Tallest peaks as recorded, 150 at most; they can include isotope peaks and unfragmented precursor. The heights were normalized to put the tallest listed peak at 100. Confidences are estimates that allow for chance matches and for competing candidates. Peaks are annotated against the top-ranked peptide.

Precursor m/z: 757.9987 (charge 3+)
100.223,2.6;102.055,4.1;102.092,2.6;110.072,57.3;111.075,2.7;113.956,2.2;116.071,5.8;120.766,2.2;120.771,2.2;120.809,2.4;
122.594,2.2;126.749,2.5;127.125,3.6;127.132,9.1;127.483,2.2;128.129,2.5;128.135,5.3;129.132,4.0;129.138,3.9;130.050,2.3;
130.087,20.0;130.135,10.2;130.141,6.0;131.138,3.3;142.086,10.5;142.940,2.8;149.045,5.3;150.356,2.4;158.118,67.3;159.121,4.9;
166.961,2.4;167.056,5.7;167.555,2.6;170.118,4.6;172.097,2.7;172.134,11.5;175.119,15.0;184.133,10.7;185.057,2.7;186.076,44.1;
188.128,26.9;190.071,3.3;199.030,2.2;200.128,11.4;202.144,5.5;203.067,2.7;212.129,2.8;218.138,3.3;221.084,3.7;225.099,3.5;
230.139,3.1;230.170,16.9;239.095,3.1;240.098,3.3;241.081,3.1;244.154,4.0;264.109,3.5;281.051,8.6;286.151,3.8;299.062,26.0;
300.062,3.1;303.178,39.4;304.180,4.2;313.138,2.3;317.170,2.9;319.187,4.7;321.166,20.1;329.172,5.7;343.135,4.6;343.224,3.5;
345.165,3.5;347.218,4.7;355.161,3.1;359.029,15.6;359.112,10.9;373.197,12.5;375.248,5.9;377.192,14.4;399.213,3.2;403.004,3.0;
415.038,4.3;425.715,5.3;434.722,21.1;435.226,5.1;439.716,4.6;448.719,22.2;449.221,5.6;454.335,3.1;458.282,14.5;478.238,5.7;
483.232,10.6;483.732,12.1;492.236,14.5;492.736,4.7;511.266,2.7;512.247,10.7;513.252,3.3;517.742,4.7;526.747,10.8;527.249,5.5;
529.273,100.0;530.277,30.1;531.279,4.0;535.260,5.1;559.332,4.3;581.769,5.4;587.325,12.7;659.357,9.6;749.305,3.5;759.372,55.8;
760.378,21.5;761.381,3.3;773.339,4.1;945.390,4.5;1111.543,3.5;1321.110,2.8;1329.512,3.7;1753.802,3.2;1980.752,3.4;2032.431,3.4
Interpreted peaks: 175.12 (y1+ +R), 303.18 (y2+ +Q), 529.27 (y4+ +PE), 773.34 (y6+ +ED), 945.39 (y8+ +GD), 458.28 (b1+ +(tmt)-K(succ)), 587.33 (b2+ +E), 448.72 (b5++ +GDH), 492.24 (b6++ +S), 286.15 (y2-NH3+), 511.27 (y4-H2O+), 512.25 (y4-NH3+), 439.72 (b5-H2O++), 483.23 (b6-H2O++), 526.75 (b7-H2O++), 559.33 (a2+), 355.16 (int. PEQ), 102.06 (imm. E), 110.07 (imm. H), 230.17 (tag ion), 127.13 (reporter ion), 127.13 (reporter ion), 128.13 (reporter ion), 128.14 (reporter ion), 129.13 (reporter ion), 129.14 (reporter ion), 130.14 (reporter ion), 130.14 (reporter ion), 131.14 (reporter ion), 111.08 (imm. H isotope), 304.18 (y2+ isotope), 449.22 (b5++ isotope), 483.73 (b6-H2O++ isotope), 492.74 (b6++ isotope), 513.25 (y4-NH3+ isotope), 527.25 (b7-H2O++ isotope), 530.28 (y4+ isotope), 531.28 (y4+ 2nd isotope)
Interpretation: (tmt)-K(succ)EGDHSSQEGDEDPEQR, probability 90%
Mods: a TMT 6/10/11-plex tag on the N-terminus and succinylation on K1; Elemental formula: C87[13C]4H139N26[15N]O41; Precursor neutral mass: 2270.974 Da

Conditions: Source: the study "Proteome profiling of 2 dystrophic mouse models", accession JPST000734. Species: Mus musculus. Sample details: strain: C57BL/6 background; material: tibialis anterior muscle; health: mixed: healthy and Duchenne muscular dystrophy models; time: 80 weeks of age; multiplexed genotypes: wild type, mdx, mdx52 (3 mice each); fraction: IEF fraction 07. Protein cleavage by trypsin. Acquisition: HCD on Q Exactive.